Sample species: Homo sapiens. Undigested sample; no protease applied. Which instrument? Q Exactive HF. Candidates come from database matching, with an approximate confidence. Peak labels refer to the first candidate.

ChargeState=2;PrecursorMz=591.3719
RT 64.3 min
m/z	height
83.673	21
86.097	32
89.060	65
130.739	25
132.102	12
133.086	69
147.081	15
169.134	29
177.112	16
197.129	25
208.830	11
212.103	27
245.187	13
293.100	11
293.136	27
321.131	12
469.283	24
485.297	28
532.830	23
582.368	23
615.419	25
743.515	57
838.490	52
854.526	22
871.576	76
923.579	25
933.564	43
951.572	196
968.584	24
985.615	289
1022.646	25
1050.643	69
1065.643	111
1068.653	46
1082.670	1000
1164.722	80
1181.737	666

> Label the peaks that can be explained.
| m/z | ion |
|---|---|
| 132.102 | y1 +L |
| 245.187 | y2 +L |
| 615.419 | y5 +RLT |
| 743.515 | y6 +K |
| 871.576 | y7 +Q |
| 985.615 | y8 +N |
| 1082.670 | y9 +P |
| 197.129 | b2 +VP |
| 469.283 | b8++ |
| 1050.643 | b9 +L |
| 968.584 | y8-NH3 |
| 1065.643 | y9-NH3 |
| 532.830 | y9-H2O++ |
| 169.134 | a2 |
| 1022.646 | a9 |
| 582.368 | prec-H2O++ |
| 1181.737 | prec |
| 212.103 | int(PN) |
| 86.097 | immonium L/I |

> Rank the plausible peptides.
VPNQKRLTLL
Confidence in the match: 0.99

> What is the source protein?
Long-chain-fatty-acid--CoA ligase 4 (ACSL4, O60488), residues 617 to 626.

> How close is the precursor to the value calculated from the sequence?
The calculated value is m/z 591.3719, and the resulting error is 0.0 ppm.

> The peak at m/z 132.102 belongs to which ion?
The annotation at m/z 132.102 is y1, which stands for the last residue (L), charge 1+.